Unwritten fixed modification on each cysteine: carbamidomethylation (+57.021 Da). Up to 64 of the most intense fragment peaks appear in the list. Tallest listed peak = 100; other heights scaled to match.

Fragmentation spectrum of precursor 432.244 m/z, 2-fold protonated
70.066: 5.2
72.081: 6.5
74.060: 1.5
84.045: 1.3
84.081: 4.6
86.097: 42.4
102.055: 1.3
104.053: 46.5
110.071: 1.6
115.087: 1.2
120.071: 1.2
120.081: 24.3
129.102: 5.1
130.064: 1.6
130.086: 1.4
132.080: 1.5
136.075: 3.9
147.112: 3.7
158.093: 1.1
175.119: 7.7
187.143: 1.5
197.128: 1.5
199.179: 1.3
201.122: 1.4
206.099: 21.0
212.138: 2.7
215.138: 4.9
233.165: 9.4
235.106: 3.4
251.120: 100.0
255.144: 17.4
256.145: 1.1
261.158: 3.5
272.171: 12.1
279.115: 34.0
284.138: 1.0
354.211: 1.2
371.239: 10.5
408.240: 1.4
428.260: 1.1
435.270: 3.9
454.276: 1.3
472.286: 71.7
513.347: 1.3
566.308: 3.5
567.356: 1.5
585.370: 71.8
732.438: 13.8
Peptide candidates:
  MFITVPR (99%)
PTMs: none
Formula: C40H66N10O9S
Calculated mass: 862.4735 Da
Matched intensity: 88%
Bond coverage: 6 of 6
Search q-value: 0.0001
Measured neutral mass: 862.473 Da
Ion assignments:
70.066: 5.2 imm(P)
72.081: 6.5 imm(V)
74.060: 1.5 imm(T)
84.045: 1.3 ?
84.081: 4.6 ?
86.097: 42.4 imm(L/I)
102.055: 1.3 ?
104.053: 46.5 imm(M)
110.071: 1.6 ?
115.087: 1.2 ?
120.071: 1.2 ?
120.081: 24.3 imm(F)
129.102: 5.1 ?
130.064: 1.6 ?
130.086: 1.4 ?
132.080: 1.5 ?
136.075: 3.9 ?
147.112: 3.7 ?
158.093: 1.1 y1-NH3+
175.119: 7.7 y1+
187.143: 1.5 internal IT-CO
197.128: 1.5 internal VP
199.179: 1.3 ?
201.122: 1.4 internal TV
206.099: 21.0 ?
212.138: 2.7 ?
215.138: 4.9 internal IT
233.165: 9.4 internal FI-CO
235.106: 3.4 ?
251.120: 100.0 a2+
255.144: 17.4 y2-NH3+
256.145: 1.1 ?
261.158: 3.5 internal FI
272.171: 12.1 y2+
279.115: 34.0 b2+
284.138: 1.0 ?
354.211: 1.2 y3-NH3+
371.239: 10.5 y3+
408.240: 1.4 ?
428.260: 1.1 ?
435.270: 3.9 ?
454.276: 1.3 y4-H2O+
472.286: 71.7 y4+
513.347: 1.3 ?
566.308: 3.5 ?
567.356: 1.5 y5-H2O+
585.370: 71.8 y5+
732.438: 13.8 y6+

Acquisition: This one is from Nasonia vitripennis. Proteolysis was carried out with trypsin. Spectra were acquired on Q Exactive HF.